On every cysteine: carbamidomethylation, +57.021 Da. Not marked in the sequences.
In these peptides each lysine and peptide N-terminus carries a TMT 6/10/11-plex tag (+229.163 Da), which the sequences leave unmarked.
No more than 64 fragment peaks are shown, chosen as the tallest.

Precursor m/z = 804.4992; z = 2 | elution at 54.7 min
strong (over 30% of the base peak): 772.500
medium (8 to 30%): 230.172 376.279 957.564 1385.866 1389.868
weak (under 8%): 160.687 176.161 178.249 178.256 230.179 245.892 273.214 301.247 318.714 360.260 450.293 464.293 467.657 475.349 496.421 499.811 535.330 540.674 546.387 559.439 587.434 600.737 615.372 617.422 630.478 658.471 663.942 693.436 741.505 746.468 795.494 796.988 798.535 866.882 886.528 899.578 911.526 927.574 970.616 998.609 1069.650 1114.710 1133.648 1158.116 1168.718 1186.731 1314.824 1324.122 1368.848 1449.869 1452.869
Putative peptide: KAM(+15.99)GEAAVK - highly likely
Molecular formula: C62[13C]12H129N14[15N]3O19S; Calculated mass: 1606.9685 Da; Explained intensity: 67%; Backbone bonds with an ion: 7 of 8; Species: Desulfitobacterium hafniense; Measured neutral mass: 1606.984 Da; Residues the ladder does not order: M3-G4
Peak identities:
- 230.172: tag ion
- 376.279: y1
- 475.349: y2
- 546.387: y3
- 559.439: a1
- 587.434: b1
- 617.422: y4
- 630.478: a2
- 658.471: b2
- 741.505: b3-CH4SO
- 746.468: y5
- 772.500: p-CH4SO++
- 795.494: p-H2O++
- 798.535: b4-CH4SO
- 886.528: y7-CH4SO
- 927.574: b5-CH4SO
- 957.564: y8-CH4SO
- 998.609: b6-CH4SO
- 1069.650: b7-CH4SO
- 1133.648: b7
- 1168.718: b8-CH4SO

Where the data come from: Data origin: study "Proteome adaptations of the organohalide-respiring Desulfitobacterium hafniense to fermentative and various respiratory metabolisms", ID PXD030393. Biological source: Desulfitobacterium hafniense DCB-2. Sample details: strain: DCB-2; material: cells; extract: OFF-Gel peptide fraction; fraction: 11. Cleaved with trypsin. Instrument: Orbitrap Fusion Lumos; fragmentation: HCD.